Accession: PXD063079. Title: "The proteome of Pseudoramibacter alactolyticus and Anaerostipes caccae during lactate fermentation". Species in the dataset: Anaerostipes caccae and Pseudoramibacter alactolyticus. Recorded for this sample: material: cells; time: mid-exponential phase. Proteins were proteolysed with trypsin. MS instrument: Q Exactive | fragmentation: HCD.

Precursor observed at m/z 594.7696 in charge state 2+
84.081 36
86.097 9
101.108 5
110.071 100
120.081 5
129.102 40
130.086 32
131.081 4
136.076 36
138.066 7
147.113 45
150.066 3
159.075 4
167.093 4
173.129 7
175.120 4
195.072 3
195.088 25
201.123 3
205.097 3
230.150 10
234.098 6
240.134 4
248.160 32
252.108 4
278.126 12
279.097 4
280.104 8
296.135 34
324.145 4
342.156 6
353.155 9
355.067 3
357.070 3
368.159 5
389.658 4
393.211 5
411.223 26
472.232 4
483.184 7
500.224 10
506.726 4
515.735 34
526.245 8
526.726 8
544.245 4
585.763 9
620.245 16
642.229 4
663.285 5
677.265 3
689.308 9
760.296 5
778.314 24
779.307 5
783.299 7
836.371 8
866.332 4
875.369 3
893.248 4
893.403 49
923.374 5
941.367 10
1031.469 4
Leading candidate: TGHGFYDYTK
Assignment confidence: 99%
Modifications: none | Monoisotopic mass: 1187.5247 Da | Precursor error: -0.1 ppm | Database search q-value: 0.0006 | Source protein: 3-hydroxybutyryl-CoA dehydrogenase (HMP0721_1665, E6MHW0) | Position in protein: 272-281 | Protein's organism: Pseudoramibacter alactolyticus | Stretches of unproven order: none
Matched peaks:
84.081	imm K-17
101.108	imm K
110.071	imm H
120.081	imm F
129.102	y1-18
130.086	y1-17
131.081	a2
136.076	imm Y
147.113	y1
159.075	b2
167.093	internal GH-28
195.088	internal GH
205.097	internal GF
230.150	y2-18
248.160	y2
252.108	internal GHG
278.126	b3-18
279.097	internal YD
296.135	b3
342.156	internal HGF
353.155	b4
368.159	internal GFY
389.658	b7^2+
393.211	y3-18
411.223	y3
472.232	a5
483.184	internal GFYD
500.224	b5
506.726	y8-18^2+
515.735	y8^2+
526.245	y4
544.245	y9^2+
585.763	precursor-18^2+
663.285	b6
689.308	y5
760.296	b7-18
778.314	b7
836.371	y6
893.403	y7
923.374	b8-18
941.367	b8